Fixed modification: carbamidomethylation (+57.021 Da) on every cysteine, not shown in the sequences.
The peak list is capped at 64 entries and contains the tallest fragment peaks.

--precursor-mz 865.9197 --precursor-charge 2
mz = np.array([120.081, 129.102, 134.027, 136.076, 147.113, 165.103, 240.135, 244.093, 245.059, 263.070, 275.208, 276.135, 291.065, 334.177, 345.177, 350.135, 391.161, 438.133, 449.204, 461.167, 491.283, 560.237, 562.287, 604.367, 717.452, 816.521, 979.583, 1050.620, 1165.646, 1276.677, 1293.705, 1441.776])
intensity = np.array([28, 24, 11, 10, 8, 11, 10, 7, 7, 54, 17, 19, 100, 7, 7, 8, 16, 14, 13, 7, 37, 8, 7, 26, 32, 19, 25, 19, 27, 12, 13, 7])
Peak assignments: 120.08 [immonium F] | 129.10 [y1-H2O] | 136.08 [immonium Y] | 147.11 [y1] | 275.21 [y2] | 334.18 [int AYV] | 345.18 [int SEK] | 350.14 [int DAY] | 449.20 [int DAYV] | 491.28 [y4] | 604.37 [y5] | 717.45 [y6] | 816.52 [y7] | 979.58 [y8] | 1050.62 [y9] | 1165.65 [y10] | 1276.68 [y11-H2O]
Proposed sequence: CEFQ[Deamidated]DAYVLLSEKK (probable, 85%) / CEFQDAYVLLSEKK picked at isotope +1 (unlikely, 15%)
Mods: deamidation on Q4 | Calculated monoisotopic mass: 1729.8233 Da | Mass error: +0.9 ppm | Share of listed intensity explained: 52% | Bond coverage: 9 of 13 | Protein's organism: Homo sapiens

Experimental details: The sample material stems from Homo sapiens. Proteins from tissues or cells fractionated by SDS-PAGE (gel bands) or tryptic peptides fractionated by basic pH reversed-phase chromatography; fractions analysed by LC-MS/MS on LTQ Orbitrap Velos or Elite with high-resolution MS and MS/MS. Proteins were proteolysed with trypsin. Fragmentation = HCD.